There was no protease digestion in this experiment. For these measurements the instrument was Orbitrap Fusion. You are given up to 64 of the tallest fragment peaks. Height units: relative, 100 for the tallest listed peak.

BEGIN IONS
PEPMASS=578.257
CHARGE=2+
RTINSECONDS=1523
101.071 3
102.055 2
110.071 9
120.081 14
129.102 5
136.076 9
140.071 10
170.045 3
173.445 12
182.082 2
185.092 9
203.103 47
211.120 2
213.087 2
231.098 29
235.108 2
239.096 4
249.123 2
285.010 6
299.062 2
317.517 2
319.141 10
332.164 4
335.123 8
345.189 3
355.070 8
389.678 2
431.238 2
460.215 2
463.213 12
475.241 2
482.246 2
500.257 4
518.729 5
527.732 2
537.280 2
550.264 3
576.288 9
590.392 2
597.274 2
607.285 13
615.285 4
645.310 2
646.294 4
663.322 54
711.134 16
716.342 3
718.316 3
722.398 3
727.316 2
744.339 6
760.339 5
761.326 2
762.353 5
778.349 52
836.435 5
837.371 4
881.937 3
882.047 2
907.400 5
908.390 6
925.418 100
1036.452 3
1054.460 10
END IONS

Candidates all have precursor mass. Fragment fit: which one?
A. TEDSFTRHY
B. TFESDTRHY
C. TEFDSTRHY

Option C. Count of matched b and y ions: 10 for A, 11 for B and 14 for C.

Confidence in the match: 99%
Ion assignments: 182.08 -> y1 | 319.14 -> y2 | 475.24 -> y3 | 576.29 -> y4 | 663.32 -> y5 | 332.16 -> y5++ | 778.35 -> y6 | 389.68 -> y6++ | 925.42 -> y7 | 463.21 -> y7++ | 1054.46 -> y8 | 527.73 -> y8++ | 231.10 -> b2 | 837.37 -> b7 | 645.31 -> y5-H2O | 646.29 -> y5-NH3 | 760.34 -> y6-H2O | 761.33 -> y6-NH3 | 907.40 -> y7-H2O | 908.39 -> y7-NH3 | 1036.45 -> y8-H2O | 518.73 -> y8-H2O++ | 213.09 -> b2-H2O | 203.10 -> a2 | 345.19 -> int STR | 460.22 -> int DSTR | 482.25 -> int STRH | 102.06 -> immonium E | 110.07 -> immonium H | 120.08 -> immonium F | 136.08 -> immonium Y